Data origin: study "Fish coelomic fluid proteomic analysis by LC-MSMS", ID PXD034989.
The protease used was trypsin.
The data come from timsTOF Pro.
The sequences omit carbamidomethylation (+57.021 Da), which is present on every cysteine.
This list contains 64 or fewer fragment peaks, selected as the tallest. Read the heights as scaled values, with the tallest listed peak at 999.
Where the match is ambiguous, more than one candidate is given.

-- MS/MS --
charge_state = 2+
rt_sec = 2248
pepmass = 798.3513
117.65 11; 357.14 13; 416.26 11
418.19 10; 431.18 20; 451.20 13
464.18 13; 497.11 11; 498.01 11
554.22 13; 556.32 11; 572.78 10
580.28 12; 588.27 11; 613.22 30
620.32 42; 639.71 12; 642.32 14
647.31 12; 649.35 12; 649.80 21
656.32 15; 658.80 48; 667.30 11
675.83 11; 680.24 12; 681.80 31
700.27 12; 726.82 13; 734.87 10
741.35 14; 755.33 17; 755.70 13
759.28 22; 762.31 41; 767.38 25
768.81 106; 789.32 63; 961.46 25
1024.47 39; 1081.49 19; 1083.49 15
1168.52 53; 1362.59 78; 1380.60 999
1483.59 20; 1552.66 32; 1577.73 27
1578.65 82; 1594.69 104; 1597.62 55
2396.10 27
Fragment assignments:
y12: 1380.60
y12-H2O: 1362.59
y10: 1168.52
y5: 620.32
y8: 1024.47
y12-H2O 2+: 681.80
y6: 767.38
y9: 1081.49
b6-H2O: 554.22
int PDSG: 357.14
y5-CH4SO: 556.32
y3: 416.26
Matches: {"SQPDSGPCFGM(+15.99)LQR": 0.99}
Mods: oxidation on M11
Formula: C65H102N20O23S2
Monoisotopic mass: 1594.6868 Da
Explained intensity: 57%
Cleavages seen: 7 of 13
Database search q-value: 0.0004
Order not fixed by the main ion series: S1-Q2, P3-D4, P7-C8, G10-M11, L12-R14